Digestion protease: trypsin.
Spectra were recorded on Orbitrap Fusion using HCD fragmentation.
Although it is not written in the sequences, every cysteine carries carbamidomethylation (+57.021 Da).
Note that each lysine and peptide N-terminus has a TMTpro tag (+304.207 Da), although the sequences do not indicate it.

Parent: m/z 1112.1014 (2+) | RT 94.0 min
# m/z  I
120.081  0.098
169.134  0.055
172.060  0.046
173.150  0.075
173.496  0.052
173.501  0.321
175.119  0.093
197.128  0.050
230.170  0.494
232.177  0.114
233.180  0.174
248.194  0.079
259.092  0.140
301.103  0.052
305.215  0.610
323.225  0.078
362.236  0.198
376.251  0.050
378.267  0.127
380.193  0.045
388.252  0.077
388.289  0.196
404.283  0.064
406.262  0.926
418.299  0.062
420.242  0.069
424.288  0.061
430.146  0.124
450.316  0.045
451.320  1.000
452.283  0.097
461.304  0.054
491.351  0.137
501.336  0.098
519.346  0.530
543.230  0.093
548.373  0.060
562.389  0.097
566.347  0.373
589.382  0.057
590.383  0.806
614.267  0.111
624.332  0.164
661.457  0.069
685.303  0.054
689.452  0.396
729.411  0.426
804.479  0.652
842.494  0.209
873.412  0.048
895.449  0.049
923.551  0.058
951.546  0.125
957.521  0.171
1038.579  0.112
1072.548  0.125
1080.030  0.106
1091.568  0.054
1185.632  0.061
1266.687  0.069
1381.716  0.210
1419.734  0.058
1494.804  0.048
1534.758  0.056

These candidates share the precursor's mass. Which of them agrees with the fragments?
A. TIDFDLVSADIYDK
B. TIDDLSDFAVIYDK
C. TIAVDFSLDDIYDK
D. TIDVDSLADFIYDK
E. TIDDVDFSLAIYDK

Answer: C (TIAVDFSLDDIYDK).

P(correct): 99%
Explained peaks: y1 451.320, b1 406.262, b3 590.383, b5 804.479, intact tag 305.215, b2 519.346, y3 729.411, b4 689.452, y2 566.347, b10 1381.716, y4 842.494, y5 957.521, a2 491.351, a1 378.267, b6 951.546, y6 1072.548, b7 1038.579, b2-H2O 501.336, immonium F 120.081, a3 562.389, b9 1266.687, a4 661.457, y7 1185.632, y9 1419.734, a6 923.551, y10 1534.758, b11 1494.804